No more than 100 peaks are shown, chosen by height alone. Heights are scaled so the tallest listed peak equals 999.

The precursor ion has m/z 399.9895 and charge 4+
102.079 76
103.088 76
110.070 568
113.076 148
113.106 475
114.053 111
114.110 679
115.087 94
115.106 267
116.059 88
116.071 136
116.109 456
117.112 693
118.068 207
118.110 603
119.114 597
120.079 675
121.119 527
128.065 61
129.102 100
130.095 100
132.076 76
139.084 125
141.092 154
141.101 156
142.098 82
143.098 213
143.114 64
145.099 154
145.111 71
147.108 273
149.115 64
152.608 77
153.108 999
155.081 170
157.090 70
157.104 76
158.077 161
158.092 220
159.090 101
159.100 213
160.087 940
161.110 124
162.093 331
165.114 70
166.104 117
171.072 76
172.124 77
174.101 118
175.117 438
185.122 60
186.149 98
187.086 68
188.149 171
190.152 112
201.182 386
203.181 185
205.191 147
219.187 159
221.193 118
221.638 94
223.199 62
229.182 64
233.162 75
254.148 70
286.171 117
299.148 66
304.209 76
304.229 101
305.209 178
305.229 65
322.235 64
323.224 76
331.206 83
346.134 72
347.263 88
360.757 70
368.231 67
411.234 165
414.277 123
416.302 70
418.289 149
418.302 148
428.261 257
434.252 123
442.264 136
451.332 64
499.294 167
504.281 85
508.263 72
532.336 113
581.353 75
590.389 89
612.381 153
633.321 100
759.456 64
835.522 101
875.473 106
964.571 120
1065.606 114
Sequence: (itraq8)-LNTEDIK(itraq8)R, 90%
Calculated mass: 1595.9456 Da
Matched intensity: 33%
Backbone bonds with an ion: 7 of 7
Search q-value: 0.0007
Neutral mass: 1595.929 Da
Order not fixed by the main ion series: none
Assignments: y1 at 175.12; y2++ at 304.21; y3++ at 360.76; y4 at 835.52; y5 at 964.57; y6 at 1065.61; b1 at 418.30; b2 at 532.34; y1-NH3 at 158.09; y2-NH3 at 590.39; tag ion at 305.21; reporter at 113.11; reporter at 114.11; reporter at 115.11; reporter at 116.11; reporter at 117.11; reporter at 118.11; reporter at 119.11; reporter at 121.12
Probably mixed in: (itraq8)-HFLAPGVR, 3+, precursor 400.91. Ions: y3 at 331.21; y4 at 428.26; y5 at 499.29; y6 at 612.38

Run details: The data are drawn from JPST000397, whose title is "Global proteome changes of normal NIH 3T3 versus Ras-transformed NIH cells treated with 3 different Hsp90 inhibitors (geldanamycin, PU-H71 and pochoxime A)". Biological source: Mus musculus. The sample: material: cultured fibroblast cells; time: 24 h treatment; medium: DMEM with 10% fetal bovine serum; mixed in run: normal NIH-3T3 and Ras-transformed NIH-3T3 cells treated with vehicle (DMSO), geldanamycin, PU-H71 or pochoxime A. The sample was digested using trypsin. The experiment used TripleTOF 5600 as its mass spectrometer.